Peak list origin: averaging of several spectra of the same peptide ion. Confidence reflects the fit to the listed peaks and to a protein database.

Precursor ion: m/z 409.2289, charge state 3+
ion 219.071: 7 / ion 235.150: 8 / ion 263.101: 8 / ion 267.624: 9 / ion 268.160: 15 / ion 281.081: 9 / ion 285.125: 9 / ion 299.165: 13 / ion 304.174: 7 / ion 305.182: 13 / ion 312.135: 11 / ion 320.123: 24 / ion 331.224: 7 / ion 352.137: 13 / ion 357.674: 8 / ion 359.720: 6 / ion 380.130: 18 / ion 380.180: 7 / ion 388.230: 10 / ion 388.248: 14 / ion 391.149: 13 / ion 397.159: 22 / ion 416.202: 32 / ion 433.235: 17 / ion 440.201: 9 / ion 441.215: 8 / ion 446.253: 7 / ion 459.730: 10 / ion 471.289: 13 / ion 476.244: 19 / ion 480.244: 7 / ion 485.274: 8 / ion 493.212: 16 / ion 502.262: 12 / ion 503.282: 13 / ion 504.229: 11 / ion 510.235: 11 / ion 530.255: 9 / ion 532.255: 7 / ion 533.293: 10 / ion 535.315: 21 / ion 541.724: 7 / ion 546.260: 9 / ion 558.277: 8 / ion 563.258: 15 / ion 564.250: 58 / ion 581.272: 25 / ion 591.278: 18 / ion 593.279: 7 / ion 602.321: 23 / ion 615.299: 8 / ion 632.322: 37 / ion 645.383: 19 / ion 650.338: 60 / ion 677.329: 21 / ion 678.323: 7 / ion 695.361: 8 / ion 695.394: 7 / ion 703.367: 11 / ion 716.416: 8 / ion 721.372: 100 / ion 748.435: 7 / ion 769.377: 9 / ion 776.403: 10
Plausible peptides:
  QMHLALVQASK	0.99
Share of listed intensity explained: 31%
Matched peaks: [(564.25, "b5-NH3"), (416.20, "y4-NH3"), (581.27, "b5"), (397.16, "b3"), (677.33, "b6-NH3"), (645.38, "y6"), (380.13, "b3-NH3"), (433.24, "y4"), (493.21, "b4-NH3"), (563.26, "b5-H2O"), (305.18, "y3"), (299.17, "VQA internal"), (510.24, "b4"), (776.40, "b7-NH3"), (716.42, "y7"), (678.32, "b6-NH3+i")]

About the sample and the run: Organism(s): Zea mays. How were the ions fragmented? By CID.